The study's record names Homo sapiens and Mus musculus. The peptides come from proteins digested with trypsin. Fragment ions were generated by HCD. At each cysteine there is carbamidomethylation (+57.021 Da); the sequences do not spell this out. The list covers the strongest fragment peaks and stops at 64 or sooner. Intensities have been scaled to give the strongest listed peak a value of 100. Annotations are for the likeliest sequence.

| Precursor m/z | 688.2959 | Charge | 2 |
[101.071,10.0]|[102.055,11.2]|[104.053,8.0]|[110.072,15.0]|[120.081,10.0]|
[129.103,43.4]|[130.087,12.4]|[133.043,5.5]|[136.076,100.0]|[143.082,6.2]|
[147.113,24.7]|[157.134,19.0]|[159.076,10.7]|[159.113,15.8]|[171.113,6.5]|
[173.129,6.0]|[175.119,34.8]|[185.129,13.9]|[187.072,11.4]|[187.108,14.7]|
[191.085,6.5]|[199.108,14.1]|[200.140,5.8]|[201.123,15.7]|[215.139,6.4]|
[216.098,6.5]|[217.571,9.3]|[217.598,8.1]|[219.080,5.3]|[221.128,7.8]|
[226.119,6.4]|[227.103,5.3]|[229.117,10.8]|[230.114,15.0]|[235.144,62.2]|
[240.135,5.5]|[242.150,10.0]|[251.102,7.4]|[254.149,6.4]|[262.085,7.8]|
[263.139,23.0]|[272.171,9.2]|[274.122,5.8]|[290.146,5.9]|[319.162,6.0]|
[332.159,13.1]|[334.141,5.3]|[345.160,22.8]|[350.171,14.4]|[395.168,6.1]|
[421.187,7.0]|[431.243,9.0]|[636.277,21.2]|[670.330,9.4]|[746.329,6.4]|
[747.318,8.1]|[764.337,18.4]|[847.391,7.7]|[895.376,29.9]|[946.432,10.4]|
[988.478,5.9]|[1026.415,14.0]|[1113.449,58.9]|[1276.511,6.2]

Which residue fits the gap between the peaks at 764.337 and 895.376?
Gap 131.039: methionine (M), residue mass 131.040.

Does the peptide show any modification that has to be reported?
No, nothing to report.

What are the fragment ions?
175.12 y1 +R, 290.15 y2 +D, 421.19 y3 +M, 636.28 y5 +SQ, 764.34 y6 +Q, 895.38 y7 +M, 1026.42 y8 +M, 1113.45 y9 +S, 1276.51 y10 +Y, 263.14 b2 +VY, 350.17 b3 +S, 746.33 y6-18, 332.16 b3-18, 235.14 a2, 191.09 SM-28 internal, 216.10 QS internal, 219.08 SM internal, 251.10 YS internal, 101.07 Imm-Q, 104.05 Imm-M, 136.08 Imm-Y

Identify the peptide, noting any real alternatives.
VYSMMQSQMDR (confident, 99%)

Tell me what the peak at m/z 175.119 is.
You are looking at y1 at m/z 175.119, which corresponds to the last residue (R), charge 1+.

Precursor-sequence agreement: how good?
The m/z should be 688.2938 in theory, so the error is +3.1 ppm.

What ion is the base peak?
The annotation at m/z 136.076 is Imm-Y, which stands for the immonium ion of tyrosine.